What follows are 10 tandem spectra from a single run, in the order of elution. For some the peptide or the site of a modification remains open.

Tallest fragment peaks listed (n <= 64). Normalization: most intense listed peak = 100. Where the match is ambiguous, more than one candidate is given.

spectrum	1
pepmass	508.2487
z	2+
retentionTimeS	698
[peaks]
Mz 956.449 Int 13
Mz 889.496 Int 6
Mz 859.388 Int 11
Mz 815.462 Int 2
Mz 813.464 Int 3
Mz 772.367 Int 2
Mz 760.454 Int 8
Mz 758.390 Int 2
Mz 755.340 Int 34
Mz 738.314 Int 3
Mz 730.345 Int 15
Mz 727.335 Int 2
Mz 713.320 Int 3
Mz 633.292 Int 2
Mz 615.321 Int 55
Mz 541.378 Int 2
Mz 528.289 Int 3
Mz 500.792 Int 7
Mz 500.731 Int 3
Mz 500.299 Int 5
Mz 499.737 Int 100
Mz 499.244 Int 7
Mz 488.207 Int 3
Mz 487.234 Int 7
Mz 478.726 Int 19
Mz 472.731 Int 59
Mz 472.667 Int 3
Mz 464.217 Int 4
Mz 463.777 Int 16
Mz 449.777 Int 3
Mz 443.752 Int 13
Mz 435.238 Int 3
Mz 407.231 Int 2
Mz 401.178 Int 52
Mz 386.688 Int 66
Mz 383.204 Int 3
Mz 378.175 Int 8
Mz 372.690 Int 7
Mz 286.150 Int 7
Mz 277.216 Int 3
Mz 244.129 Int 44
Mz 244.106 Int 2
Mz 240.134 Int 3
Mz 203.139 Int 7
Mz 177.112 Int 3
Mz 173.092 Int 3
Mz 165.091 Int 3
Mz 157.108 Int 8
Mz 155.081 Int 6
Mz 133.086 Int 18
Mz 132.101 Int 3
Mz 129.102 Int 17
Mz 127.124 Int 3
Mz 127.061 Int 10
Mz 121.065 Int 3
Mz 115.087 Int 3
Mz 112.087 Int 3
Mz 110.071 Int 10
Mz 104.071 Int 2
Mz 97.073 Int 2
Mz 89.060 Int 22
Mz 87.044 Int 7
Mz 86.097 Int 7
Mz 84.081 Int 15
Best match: REDSQRPGA [99%]
Elemental formula: C39H66N16O16; Error: -1.4 ppm; Explained intensity: 55%; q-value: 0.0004; Residues whose order the peaks leave open: Q5-R6, P7-A9
Fragment annotation: 112.087 -> immonium R-NH3, 155.081 -> PG internal, 244.129 -> y3, 286.150 -> b2, 378.175 -> b6-NH3²⁺, 383.204 -> y4-NH3, 386.688 -> b6²⁺, 401.178 -> b3, 488.207 -> b4, 499.244 -> parent-H2O²⁺, 499.737 -> parent-NH3²⁺, 528.289 -> y5, 615.321 -> y6, 713.320 -> y7-NH3, 730.345 -> y7, 755.340 -> b6-NH3, 772.367 -> b6, 859.388 -> y8

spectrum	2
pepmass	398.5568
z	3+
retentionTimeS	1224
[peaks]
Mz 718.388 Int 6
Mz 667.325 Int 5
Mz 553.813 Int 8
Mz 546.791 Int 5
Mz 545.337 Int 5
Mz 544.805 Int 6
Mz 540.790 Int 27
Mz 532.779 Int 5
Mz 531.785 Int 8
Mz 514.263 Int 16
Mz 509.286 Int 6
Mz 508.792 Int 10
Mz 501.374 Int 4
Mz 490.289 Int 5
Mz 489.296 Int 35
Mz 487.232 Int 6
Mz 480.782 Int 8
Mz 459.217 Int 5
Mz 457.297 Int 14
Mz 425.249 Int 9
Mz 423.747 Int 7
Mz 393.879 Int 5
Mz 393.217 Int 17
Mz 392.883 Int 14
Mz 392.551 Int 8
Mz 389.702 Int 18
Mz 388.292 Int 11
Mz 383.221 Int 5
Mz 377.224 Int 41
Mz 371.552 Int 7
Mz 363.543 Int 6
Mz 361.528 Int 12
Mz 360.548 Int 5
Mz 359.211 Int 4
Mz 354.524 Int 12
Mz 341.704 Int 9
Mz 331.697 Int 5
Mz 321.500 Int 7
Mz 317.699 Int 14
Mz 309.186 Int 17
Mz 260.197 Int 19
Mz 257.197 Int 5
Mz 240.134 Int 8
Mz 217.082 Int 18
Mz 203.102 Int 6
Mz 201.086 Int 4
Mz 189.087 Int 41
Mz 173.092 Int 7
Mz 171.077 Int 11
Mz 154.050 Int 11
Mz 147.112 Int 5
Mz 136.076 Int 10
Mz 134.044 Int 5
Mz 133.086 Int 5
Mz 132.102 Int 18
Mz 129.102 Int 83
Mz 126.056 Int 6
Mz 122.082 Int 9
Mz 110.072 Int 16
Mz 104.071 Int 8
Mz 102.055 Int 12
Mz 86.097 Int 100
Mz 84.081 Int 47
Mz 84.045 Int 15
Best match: SEKNM(+15.99)SIKKL [98%]
Elemental formula: C50H92N14O17S; Error: +0.0 ppm; Explained intensity: 52%; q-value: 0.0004; Residues whose order the peaks leave open: M5-S6
Fragment annotation: 84.045 -> immonium E-H2O, 84.081 -> immonium K-NH3, 86.097 -> immonium L/I, 102.055 -> immonium E, 132.102 -> y1, 173.092 -> b3²⁺, 189.087 -> a2, 217.082 -> b2, 260.197 -> y2, 377.224 -> parent-CH4SO³⁺, 388.292 -> y3, 392.551 -> parent-H2O³⁺, 392.883 -> parent-NH3³⁺, 393.217 -> parent-NH3³⁺ 13C, 425.249 -> y7²⁺, 457.297 -> y8-CH4SO²⁺, 459.217 -> b4, 480.782 -> y8-NH3²⁺, 489.296 -> y8²⁺, 501.374 -> y4, 531.785 -> b9²⁺, 544.805 -> y9-H2O²⁺, 553.813 -> y9²⁺

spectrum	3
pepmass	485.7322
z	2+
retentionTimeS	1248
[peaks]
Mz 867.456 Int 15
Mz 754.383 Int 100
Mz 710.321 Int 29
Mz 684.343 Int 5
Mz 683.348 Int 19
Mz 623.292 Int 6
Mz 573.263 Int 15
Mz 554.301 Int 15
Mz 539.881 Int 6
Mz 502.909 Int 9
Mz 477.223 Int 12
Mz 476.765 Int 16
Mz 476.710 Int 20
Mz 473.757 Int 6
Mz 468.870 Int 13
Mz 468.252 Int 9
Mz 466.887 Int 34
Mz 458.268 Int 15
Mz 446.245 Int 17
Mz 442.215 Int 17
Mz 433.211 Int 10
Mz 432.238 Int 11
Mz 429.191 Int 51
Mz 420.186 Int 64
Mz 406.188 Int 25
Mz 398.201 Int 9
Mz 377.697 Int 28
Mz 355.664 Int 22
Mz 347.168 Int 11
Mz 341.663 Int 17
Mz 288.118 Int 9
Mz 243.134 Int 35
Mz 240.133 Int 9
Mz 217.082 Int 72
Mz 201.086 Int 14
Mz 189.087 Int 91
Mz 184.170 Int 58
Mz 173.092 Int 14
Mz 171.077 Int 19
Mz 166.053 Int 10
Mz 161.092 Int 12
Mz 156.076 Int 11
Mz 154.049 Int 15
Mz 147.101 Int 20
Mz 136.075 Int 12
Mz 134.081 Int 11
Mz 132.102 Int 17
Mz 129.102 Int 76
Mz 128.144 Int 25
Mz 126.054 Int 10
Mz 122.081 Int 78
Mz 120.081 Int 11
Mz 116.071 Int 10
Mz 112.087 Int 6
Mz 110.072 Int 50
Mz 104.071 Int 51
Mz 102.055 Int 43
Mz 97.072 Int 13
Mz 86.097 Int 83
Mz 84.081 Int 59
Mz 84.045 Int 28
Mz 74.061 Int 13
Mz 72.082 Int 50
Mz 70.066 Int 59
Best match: SEAERHEL [99%]
Elemental formula: C39H63N13O16; Error: -1.8 ppm; Explained intensity: 47%; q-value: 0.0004; Residues whose order the peaks leave open: none
Fragment annotation: 84.045 -> immonium E-H2O, 86.097 -> immonium L/I, 102.055 -> immonium E, 110.072 -> immonium H, 112.087 -> immonium R-NH3, 132.102 -> y1, 173.092 -> EA-CO internal, 189.087 -> a2, 201.086 -> EA internal, 217.082 -> b2, 243.134 -> y2-H2O, 288.118 -> b3, 355.664 -> b6²⁺, 377.697 -> y6²⁺, 398.201 -> y3, 420.186 -> b7²⁺, 433.211 -> y7-H2O²⁺, 442.215 -> y7²⁺, 477.223 -> parent-NH3²⁺, 554.301 -> y4, 573.263 -> b5, 683.348 -> y5, 710.321 -> b6, 754.383 -> y6

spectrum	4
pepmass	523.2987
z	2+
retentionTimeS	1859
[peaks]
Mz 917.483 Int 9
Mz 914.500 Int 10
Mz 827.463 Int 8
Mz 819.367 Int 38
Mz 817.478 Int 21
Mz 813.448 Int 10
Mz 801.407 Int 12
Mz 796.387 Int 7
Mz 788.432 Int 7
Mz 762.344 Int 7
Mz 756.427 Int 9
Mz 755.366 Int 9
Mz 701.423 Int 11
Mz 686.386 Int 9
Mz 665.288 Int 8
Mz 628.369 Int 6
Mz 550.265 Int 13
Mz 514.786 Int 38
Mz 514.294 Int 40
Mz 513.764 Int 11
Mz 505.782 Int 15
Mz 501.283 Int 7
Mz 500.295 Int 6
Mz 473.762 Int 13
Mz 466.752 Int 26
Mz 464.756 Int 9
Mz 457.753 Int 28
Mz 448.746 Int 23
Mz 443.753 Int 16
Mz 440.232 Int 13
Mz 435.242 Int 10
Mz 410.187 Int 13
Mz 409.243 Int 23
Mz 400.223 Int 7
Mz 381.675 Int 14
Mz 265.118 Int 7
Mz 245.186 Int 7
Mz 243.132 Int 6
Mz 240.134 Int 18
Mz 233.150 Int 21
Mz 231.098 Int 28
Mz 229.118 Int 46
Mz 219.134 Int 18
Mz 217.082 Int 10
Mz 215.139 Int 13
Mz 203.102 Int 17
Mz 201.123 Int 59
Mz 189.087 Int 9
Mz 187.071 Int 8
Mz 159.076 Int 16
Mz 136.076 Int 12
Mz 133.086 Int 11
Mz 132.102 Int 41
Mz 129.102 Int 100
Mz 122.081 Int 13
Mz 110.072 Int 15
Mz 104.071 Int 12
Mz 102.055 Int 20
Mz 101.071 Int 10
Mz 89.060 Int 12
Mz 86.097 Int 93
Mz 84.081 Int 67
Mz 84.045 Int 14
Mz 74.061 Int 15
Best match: KEKLEQGTL [99%]
Elemental formula: C45H80N12O16; Error: +1.3 ppm; Explained intensity: 39%; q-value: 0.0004; Residues whose order the peaks leave open: K1-E5
Fragment annotation: 74.061 -> immonium T, 84.045 -> immonium E-H2O, 84.081 -> immonium K-NH3, 86.097 -> immonium L/I, 101.071 -> immonium Q, 102.055 -> immonium E, 132.102 -> y1, 215.139 -> y2-H2O, 233.150 -> y2, 240.134 -> b2-H2O, 400.223 -> y4-H2O, 448.746 -> b8-H2O²⁺, 457.753 -> b8²⁺, 514.294 -> parent-H2O²⁺, 514.786 -> parent-NH3²⁺, 628.369 -> b5, 756.427 -> b6, 813.448 -> b7, 914.500 -> b8

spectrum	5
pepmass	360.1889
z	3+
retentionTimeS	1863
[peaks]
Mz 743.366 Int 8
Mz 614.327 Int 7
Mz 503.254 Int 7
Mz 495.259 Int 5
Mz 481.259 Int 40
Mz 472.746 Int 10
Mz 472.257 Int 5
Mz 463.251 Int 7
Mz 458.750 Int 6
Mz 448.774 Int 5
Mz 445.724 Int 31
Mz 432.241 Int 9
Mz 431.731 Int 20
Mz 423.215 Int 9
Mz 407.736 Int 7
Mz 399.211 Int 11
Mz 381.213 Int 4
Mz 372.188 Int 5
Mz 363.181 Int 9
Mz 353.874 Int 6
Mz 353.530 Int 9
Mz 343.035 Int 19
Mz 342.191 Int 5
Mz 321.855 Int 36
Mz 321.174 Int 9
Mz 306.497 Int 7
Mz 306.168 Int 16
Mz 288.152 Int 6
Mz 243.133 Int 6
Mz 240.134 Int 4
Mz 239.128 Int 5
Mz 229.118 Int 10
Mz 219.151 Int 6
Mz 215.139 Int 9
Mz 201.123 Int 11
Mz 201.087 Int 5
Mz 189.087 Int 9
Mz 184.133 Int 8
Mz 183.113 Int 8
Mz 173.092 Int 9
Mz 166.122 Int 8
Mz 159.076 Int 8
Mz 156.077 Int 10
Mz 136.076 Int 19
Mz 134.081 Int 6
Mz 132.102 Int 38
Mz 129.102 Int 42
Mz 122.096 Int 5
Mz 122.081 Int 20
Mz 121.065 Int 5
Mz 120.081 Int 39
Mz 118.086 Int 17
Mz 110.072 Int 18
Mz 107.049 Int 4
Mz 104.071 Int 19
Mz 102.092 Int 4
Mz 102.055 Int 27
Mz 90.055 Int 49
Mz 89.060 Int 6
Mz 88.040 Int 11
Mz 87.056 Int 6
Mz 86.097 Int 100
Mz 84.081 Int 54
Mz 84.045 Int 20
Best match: AEREKEFVA [85%]
Elemental formula: C47H75N13O16; Error: -0.6 ppm; Explained intensity: 28%; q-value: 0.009; Residues whose order the peaks leave open: A1-E2, R3-K5
Fragment annotation: 84.045 -> immonium E-H2O, 84.081 -> immonium K-NH3, 90.055 -> y1, 102.055 -> immonium E, 120.081 -> immonium F, 173.092 -> a2, 201.087 -> b2, 363.181 -> b6-H2O²⁺, 372.188 -> b6²⁺, 445.724 -> b7²⁺, 495.259 -> b8²⁺, 614.327 -> b5, 743.366 -> b6

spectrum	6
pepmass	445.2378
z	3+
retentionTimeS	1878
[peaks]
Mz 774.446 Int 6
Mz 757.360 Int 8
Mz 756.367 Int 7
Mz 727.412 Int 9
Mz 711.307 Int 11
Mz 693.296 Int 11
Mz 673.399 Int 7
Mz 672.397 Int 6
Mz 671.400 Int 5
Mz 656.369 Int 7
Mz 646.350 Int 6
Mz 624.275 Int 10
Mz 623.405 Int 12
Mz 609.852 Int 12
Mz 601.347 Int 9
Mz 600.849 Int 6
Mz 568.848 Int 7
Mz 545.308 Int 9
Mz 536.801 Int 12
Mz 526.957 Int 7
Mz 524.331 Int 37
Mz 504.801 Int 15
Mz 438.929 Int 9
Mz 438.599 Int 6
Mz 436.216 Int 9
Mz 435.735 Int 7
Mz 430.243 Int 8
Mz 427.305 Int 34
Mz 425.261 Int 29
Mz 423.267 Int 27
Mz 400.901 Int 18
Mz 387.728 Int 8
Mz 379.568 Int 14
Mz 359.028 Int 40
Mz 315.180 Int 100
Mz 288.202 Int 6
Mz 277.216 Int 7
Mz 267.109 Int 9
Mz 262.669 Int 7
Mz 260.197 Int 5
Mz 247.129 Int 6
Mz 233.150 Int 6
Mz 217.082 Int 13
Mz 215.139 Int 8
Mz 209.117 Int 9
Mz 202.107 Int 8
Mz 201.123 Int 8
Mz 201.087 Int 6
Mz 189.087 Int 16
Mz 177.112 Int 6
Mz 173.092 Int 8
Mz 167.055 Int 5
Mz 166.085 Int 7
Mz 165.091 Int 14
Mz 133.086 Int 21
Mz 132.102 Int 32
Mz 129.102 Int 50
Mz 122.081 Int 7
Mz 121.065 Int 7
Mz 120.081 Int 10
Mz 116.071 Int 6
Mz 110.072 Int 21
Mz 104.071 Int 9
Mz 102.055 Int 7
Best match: HEVSNGSVVHRL [99%]
Elemental formula: C56H92N20O18; Error: +1.3 ppm; Explained intensity: 23%; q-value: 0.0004; Residues whose order the peaks leave open: H1-E2, V3-G6
Fragment annotation: 102.055 -> immonium E, 110.072 -> immonium H, 132.102 -> y1, 262.669 -> y4²⁺, 267.109 -> b2, 288.202 -> y2, 425.261 -> y3, 524.331 -> y4, 623.405 -> y5, 624.275 -> b6, 693.296 -> b7-H2O, 711.307 -> b7

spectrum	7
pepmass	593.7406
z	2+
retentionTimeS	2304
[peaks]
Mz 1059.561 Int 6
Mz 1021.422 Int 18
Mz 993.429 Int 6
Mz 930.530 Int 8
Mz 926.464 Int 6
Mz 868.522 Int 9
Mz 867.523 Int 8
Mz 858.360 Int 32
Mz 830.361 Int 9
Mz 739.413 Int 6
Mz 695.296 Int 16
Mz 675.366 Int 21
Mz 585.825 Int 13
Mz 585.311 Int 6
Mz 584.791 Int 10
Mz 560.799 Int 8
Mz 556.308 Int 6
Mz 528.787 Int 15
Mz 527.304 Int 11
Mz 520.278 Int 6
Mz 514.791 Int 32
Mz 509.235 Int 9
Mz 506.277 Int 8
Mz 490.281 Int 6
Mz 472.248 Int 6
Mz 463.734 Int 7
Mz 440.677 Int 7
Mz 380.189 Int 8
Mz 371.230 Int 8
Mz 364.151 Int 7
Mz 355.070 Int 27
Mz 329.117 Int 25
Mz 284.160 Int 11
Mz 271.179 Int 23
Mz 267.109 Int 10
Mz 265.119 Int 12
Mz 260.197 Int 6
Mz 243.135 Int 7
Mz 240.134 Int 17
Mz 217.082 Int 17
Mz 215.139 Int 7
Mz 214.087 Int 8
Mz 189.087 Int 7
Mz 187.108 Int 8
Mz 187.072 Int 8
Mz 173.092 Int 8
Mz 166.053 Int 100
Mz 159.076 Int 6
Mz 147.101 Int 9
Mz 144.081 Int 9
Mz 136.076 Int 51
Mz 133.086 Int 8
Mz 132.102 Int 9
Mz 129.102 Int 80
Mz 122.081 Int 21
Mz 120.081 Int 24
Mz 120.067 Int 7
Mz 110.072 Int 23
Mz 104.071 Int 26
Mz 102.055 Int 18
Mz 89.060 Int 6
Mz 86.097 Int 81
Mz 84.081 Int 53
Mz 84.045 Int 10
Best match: LEHEGEYYM(+15.99) [99%]
Elemental formula: C52H71N11O19S; Error: +1.5 ppm; Explained intensity: 41%; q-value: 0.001; Residues whose order the peaks leave open: L1-E2, G5-E6
Fragment annotation: 84.045 -> immonium E-H2O, 86.097 -> immonium L/I, 102.055 -> immonium E, 110.072 -> immonium H, 136.076 -> immonium Y, 166.053 -> y1, 215.139 -> a2, 243.135 -> b2, 265.119 -> y2-CH4SO, 329.117 -> y2, 380.189 -> b3, 509.235 -> b4, 695.296 -> b6, 830.361 -> a7, 858.360 -> b7, 993.429 -> a8, 1021.422 -> b8

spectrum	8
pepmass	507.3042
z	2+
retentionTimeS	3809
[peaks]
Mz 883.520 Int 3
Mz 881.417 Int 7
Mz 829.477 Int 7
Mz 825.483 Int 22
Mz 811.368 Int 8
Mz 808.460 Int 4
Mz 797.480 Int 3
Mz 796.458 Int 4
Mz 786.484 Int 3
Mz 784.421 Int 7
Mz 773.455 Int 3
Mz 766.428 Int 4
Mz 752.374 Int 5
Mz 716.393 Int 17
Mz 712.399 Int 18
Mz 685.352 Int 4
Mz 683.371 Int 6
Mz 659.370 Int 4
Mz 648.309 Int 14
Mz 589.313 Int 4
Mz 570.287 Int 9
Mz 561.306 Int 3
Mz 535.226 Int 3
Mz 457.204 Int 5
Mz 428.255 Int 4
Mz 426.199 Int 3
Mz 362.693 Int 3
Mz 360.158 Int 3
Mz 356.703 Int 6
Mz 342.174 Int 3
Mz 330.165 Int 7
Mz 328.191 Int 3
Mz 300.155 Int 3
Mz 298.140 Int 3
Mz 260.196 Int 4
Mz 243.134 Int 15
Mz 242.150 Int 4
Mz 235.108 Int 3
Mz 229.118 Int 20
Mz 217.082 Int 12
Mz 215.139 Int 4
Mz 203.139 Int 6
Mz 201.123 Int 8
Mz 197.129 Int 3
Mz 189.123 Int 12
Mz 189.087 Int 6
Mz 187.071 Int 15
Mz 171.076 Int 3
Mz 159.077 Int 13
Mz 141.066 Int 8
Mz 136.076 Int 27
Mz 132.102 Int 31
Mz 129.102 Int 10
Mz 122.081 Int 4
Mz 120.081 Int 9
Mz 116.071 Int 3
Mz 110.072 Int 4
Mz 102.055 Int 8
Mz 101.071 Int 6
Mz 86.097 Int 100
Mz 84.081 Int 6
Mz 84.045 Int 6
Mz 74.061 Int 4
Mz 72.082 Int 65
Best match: KEAVLNGLVA [90%]
Elemental formula: C45H80N12O14; Error: +2.1 ppm; Explained intensity: 41%; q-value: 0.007; Residues whose order the peaks leave open: K1-V4, L5-N6, V9-A10
Fragment annotation: 72.082 -> immonium V, 84.045 -> immonium E-H2O, 84.081 -> immonium K-NH3, 86.097 -> immonium L/I, 102.055 -> immonium E, 189.123 -> y2, 300.155 -> EAV internal, 328.191 -> b6²⁺, 356.703 -> b7²⁺, 428.255 -> b4, 712.399 -> b7, 808.460 -> b8-NH3, 825.483 -> b8

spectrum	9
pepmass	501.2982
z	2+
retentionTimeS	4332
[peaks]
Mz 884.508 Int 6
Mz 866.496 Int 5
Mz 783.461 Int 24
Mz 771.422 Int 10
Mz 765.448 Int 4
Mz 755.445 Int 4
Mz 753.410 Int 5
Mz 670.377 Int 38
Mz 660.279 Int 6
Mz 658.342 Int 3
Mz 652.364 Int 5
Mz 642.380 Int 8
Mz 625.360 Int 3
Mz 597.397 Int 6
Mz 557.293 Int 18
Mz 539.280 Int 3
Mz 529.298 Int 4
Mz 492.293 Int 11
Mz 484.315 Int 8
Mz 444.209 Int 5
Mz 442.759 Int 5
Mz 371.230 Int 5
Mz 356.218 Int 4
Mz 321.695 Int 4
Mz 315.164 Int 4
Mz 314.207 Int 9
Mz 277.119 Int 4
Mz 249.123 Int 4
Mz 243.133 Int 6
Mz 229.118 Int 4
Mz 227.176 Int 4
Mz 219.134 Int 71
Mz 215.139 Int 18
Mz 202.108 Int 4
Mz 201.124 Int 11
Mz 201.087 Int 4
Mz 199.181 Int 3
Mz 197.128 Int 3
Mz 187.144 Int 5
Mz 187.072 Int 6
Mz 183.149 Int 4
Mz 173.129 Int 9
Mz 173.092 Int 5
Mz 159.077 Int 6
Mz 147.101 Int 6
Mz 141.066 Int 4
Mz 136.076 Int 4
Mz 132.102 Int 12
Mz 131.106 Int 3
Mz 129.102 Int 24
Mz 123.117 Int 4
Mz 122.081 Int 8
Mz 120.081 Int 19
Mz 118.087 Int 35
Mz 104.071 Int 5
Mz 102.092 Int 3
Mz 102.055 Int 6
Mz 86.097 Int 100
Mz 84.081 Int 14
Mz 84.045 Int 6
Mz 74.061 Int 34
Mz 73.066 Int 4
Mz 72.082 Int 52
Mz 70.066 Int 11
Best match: GEKELILTV [99%]
Elemental formula: C45H80N10O15; Error: +1.4 ppm; Explained intensity: 74%; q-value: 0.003; Residues whose order the peaks leave open: G1-E2
Fragment annotation: 72.082 -> immonium V, 74.061 -> immonium T, 84.045 -> immonium E-H2O, 84.081 -> immonium K-NH3, 86.097 -> immonium L/I, 102.055 -> immonium E, 118.087 -> y1, 159.077 -> a2, 187.072 -> b2, 187.144 -> LT-CO internal, 197.128 -> LT-H2O internal, 199.181 -> LI-CO internal, 201.124 -> y2-H2O, 215.139 -> LT internal, 219.134 -> y2, 227.176 -> LI internal, 243.133 -> EL internal, 314.207 -> y3-H2O, 315.164 -> b3, 356.218 -> ELI internal, 371.230 -> KEL internal, 442.759 -> b8²⁺, 444.209 -> b4, 484.315 -> KELI internal, 492.293 -> parent-H2O²⁺, 529.298 -> a5, 539.280 -> b5-H2O, 557.293 -> b5, 642.380 -> a6, 652.364 -> b6-H2O, 670.377 -> b6, 765.448 -> b7-H2O, 783.461 -> b7, 866.496 -> b8-H2O, 884.508 -> b8

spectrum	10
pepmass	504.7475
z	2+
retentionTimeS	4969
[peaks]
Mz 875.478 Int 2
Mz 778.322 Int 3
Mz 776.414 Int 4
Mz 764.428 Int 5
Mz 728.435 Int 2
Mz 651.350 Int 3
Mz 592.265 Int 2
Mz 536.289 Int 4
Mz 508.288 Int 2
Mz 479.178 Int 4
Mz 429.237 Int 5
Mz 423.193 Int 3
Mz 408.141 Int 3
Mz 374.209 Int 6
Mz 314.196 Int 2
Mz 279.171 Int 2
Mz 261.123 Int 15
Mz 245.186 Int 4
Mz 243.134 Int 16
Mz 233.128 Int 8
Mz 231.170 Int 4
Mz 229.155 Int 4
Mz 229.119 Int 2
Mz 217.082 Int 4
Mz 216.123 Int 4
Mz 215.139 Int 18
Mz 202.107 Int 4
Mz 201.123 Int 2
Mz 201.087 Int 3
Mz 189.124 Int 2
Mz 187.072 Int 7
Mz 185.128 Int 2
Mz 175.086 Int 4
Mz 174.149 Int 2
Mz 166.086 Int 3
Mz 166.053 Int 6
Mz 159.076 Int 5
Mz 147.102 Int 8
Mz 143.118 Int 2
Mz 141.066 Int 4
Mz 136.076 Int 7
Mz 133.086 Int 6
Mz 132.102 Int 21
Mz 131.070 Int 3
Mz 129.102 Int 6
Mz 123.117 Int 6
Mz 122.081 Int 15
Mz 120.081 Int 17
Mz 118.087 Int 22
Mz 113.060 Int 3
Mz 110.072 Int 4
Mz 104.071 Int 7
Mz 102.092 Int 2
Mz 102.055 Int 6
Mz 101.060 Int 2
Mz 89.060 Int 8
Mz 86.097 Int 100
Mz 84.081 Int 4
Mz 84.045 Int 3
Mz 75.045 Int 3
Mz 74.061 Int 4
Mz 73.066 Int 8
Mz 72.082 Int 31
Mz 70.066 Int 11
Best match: GEIDYEAIV [75%]
Fragment annotation: 72.082 -> immonium V, 84.045 -> immonium E-H2O, 86.097 -> immonium L/I, 102.055 -> immonium E, 118.087 -> y1, 136.076 -> immonium Y, 159.076 -> a2, 187.072 -> b2, 231.170 -> y2, 408.141 -> DYE internal, 479.178 -> DYEA internal, 778.322 -> b7

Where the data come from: Sample organism: Homo sapiens. Recorded for this sample: strain: HMy2.C1R transfected with HLA-B*40:02; material: B lymphoblastoid cells; extract: HLA class I-bound peptides (W6/32 immunoaffinity, acid elution). The peptides went into the measurement without being digested by a protease. Acquisition details: instrument Q Exactive, fragmentation HCD.